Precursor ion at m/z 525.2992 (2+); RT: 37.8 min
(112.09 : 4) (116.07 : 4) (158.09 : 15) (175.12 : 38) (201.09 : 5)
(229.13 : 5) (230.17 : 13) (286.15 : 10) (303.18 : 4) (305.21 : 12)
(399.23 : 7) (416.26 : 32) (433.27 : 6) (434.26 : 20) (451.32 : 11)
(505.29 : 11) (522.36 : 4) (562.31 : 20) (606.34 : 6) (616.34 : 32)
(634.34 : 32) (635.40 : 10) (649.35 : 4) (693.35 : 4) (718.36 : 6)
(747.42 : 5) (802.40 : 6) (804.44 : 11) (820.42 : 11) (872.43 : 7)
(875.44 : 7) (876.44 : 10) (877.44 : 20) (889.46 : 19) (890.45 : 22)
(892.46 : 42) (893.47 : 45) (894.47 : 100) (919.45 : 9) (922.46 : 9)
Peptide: (tmtpro)-EAELGAR [very strong]
Chemical formula: C38[13C]7H77N11[15N]2O15 | Neutral mass: 1048.584 Da | Stretches of unproven order: none
Assigned peaks: immonium R-NH3 (112.09); y1-NH3 (158.09); y1 (175.12); y2-NH3 (229.13); y3-NH3 (286.15); y3 (303.18); cleaved tag (305.21); y4-NH3 (399.23); y4 (416.26); b1 (434.26); b2 (505.29); a3 (606.34); y6 (616.34); b3 (634.34); b4 (747.42); b5 (804.44)

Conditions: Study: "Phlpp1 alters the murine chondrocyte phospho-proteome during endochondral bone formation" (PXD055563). The sample material stems from Mus musculus. Digest: trypsin. Spectra were acquired on Orbitrap Fusion Lumos.